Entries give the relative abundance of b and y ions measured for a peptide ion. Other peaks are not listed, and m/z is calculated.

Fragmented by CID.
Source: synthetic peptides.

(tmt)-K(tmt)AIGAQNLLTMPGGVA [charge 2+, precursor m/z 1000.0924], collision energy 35
400.219 <30> y(5)
531.260 <7> y(6)
587.428 <4> b(1)
627.900 <40> b(8)++
632.307 <1> y(7)
658.465 <3> b(2)
684.442 <34> b(9)++
734.966 <100> b(10)++
745.391 <1> y(8)
771.549 <9> b(3)
800.486 <52> b(11)++
828.571 <3> b(4)
849.013 <1> b(12)++
877.524 <6> b(13)++
899.608 <6> b(5)
906.034 <16> b(14)++
955.569 <31> b(15)++
1027.666 <6> b(6)
1141.709 <6> b(7)
1254.793 <15> b(8)
1367.877 <27> b(9)
1468.925 <21> b(10)
1599.966 <48> b(11)

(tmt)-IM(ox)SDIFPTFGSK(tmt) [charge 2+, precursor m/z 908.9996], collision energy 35
343.254 <12> b(1)
376.276 <8> y(1)
463.308 <6> y(2)
490.290 <4> b(2)
520.329 <18> y(3)
577.322 <2> b(3)
667.398 <13> y(4)
692.349 <35> b(4)
768.445 <6> y(5)
805.433 <21> b(5)
865.498 <100> y(6)
952.501 <32> b(6)
1012.567 <48> y(7)
1125.651 <64> y(8)
1150.602 <5> b(8)
1240.677 <9> y(9)
1297.670 <6> b(9)
1327.710 <14> y(10)
1354.691 <2> b(10)
1441.724 <2> b(11)
1474.745 <9> y(11)

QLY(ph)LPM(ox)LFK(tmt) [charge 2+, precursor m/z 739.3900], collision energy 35
242.150 <2> b(2)
376.276 <58> y(1)
440.762 <59> y(5)++
485.180 <9> b(3)
497.304 <14> y(6)++
523.344 <47> y(2)
598.264 <17> b(4)
618.819 <11> y(7)++
636.428 <30> y(3)
675.361 <15> y(8)++
695.316 <19> b(5)
783.464 <6> y(4)
842.352 <5> b(6)
880.516 <100> y(5)
955.436 <8> b(7)
993.600 <17> y(6)
1102.504 <12> b(8)
1236.630 <17> y(7)
1349.714 <1> y(8)

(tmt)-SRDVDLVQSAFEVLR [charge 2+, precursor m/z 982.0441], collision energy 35
387.271 <6> y(3)
473.303 <5> b(2)
516.314 <3> y(4)
571.822 <6> b(8)++
588.330 <9> b(3)
615.338 <2> b(9)++
650.857 <3> b(10)++
663.382 <2> y(5)
687.399 <5> b(4)
688.383 <1> y(12)++
724.391 <3> b(11)++
734.420 <3> y(6)
788.912 <20> b(12)++
802.426 <74> b(5)
821.452 <4> y(7)
823.947 <3> y(14)++
838.446 <9> b(13)++
894.988 <8> b(14)++
915.510 <4> b(6)
949.510 <46> y(8)
1014.578 <3> b(7)
1048.579 <4> y(9)
1142.637 <4> b(8)
1161.663 <100> y(10)
1229.669 <3> b(9)
1276.690 <8> y(11)
1300.706 <3> b(10)
1375.758 <16> y(12)
1447.774 <3> b(11)
1490.785 <12> y(13)
1576.817 <9> b(12)
1675.885 <2> b(13)
1788.969 <8> b(14)

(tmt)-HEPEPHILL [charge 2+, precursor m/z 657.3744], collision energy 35
367.229 <2> b(1)
409.742 <1> y(7)++
478.743 <98> b(6)++
495.329 <1> y(4)
496.272 <11> b(2)
535.285 <98> b(7)++
592.382 <100> y(5)
593.324 <6> b(3)
721.424 <1> y(6)
722.367 <39> b(4)
818.477 <5> y(7)
819.420 <4> b(5)
956.479 <5> b(6)

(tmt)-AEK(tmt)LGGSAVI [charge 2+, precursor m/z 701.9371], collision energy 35
301.207 <2> b(1)
430.250 <4> b(2)
479.310 <4> b(5)++
507.821 <5> b(6)++
551.337 <23> b(7)++
586.856 <88> b(8)++
636.390 <100> b(9)++
787.508 <2> b(3)
900.592 <1> b(4)
973.624 <4> y(8)
1102.667 <3> y(9)
1172.704 <2> b(8)

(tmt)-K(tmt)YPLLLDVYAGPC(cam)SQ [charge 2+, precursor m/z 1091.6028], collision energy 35
394.139 <2> y(3)
491.192 <36> y(4)
548.213 <40> y(5)
587.428 <25> b(1)
619.250 <32> y(6)
651.415 <72> b(7)++
700.950 <32> b(8)++
750.491 <31> b(2)
782.314 <78> y(7)
818.000 <50> b(10)++
846.510 <49> b(11)++
847.544 <5> b(3)
881.382 <18> y(8)
895.037 <6> b(12)++
960.628 <34> b(4)
975.052 <33> b(13)++
996.409 <6> y(9)
1018.568 <65> b(14)++
1073.712 <36> b(5)
1109.493 <3> y(10)
1186.796 <37> b(6)
1222.577 <4> y(11)
1301.823 <100> b(7)
1335.661 <1> y(12)
1400.892 <76> b(8)
1432.714 <8> y(13)
1563.955 <74> b(9)
1595.777 <6> y(14)
1634.992 <83> b(10)
1692.014 <48> b(11)

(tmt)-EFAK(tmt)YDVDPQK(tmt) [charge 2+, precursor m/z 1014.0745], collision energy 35
376.276 <7> y(1)
504.334 <1> y(2)
601.387 <78> y(3)
713.885 <7> b(8)++
716.414 <2> y(4)
815.482 <8> y(5)
834.972 <5> y(10)++
930.509 <2> y(6)
934.576 <5> b(4)
1093.573 <2> y(7)
1097.640 <3> b(5)
1212.667 <16> b(6)
1311.735 <4> b(7)
1426.762 <100> b(8)
1651.873 <1> b(10)
1668.936 <1> y(10)

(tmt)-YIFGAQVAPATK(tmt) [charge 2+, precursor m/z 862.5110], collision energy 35
376.276 <10> y(1)
393.234 <27> b(1)
477.323 <13> y(2)
506.318 <30> b(2)
548.361 <3> y(3)
645.413 <100> y(4)
653.386 <22> b(3)
710.407 <15> b(4)
716.450 <61> y(5)
781.445 <24> b(5)
815.519 <23> y(6)
909.503 <44> b(6)
943.577 <14> y(7)
1008.572 <51> b(7)
1014.615 <8> y(8)
1071.636 <26> y(9)
1079.609 <59> b(8)
1218.704 <29> y(10)
1247.699 <3> b(10)
1331.788 <13> y(11)
1348.746 <3> b(11)

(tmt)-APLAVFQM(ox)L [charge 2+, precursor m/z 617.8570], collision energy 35
279.137 <18> y(2)
301.207 <9> b(1)
407.196 <13> y(3)
511.344 <11> b(3)
554.264 <73> y(4)
582.381 <73> b(4)
653.333 <13> y(5)
681.450 <100> b(5)
724.370 <9> y(6)
828.518 <31> b(6)
934.507 <11> y(8)
956.577 <33> b(7)

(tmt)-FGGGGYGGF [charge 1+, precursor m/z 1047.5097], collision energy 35
377.239 <26> b(1)
434.260 <21> b(2)
443.193 <2> y(4)
491.282 <25> b(3)
548.303 <31> b(4)
605.324 <64> b(5)
614.257 <1> y(7)
671.278 <8> y(8)
768.388 <100> b(6)
825.409 <87> b(7)
882.431 <92> b(8)

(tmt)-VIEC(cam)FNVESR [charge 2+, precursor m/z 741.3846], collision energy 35
262.151 <65> y(2)
302.656 <3> y(5)++
329.239 <61> b(1)
376.190 <3> y(6)++
391.194 <5> y(3)
442.323 <38> b(2)
490.262 <7> y(4)
571.365 <59> b(3)
604.305 <10> y(5)
731.396 <18> b(4)
751.373 <12> y(6)
878.464 <17> b(5)
911.404 <54> y(7)
992.507 <38> b(6)
1040.447 <48> y(8)
1091.576 <38> b(7)
1153.531 <100> y(9)
1220.618 <96> b(8)
1307.650 <18> b(9)

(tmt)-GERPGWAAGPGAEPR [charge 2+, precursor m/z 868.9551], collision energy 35
272.172 <22> y(2)
401.214 <1> y(3)
413.214 <1> y(9)++
416.234 <8> b(2)
472.251 <2> y(4)
527.785 <1> b(8)++
529.273 <5> y(5)
534.765 <4> y(11)++
556.296 <5> b(9)++
572.335 <14> b(3)
583.291 <3> y(12)++
604.822 <2> b(10)++
626.326 <9> y(6)
633.333 <4> b(11)++
661.342 <30> y(13)++
668.852 <7> b(12)++
669.388 <5> b(4)
683.347 <9> y(7)
725.863 <5> y(14)++
726.410 <10> b(5)
733.373 <25> b(13)++
754.384 <15> y(8)
781.899 <11> b(14)++
825.421 <32> y(9)
912.489 <3> b(6)
983.526 <7> b(7)
1011.501 <4> y(10)
1054.563 <8> b(8)
1068.522 <2> y(11)
1111.585 <7> b(9)
1165.575 <39> y(12)
1208.637 <1> b(10)
1265.659 <3> b(11)
1321.676 <2> y(13)
1336.696 <9> b(12)
1465.739 <100> b(13)
1562.791 <9> b(14)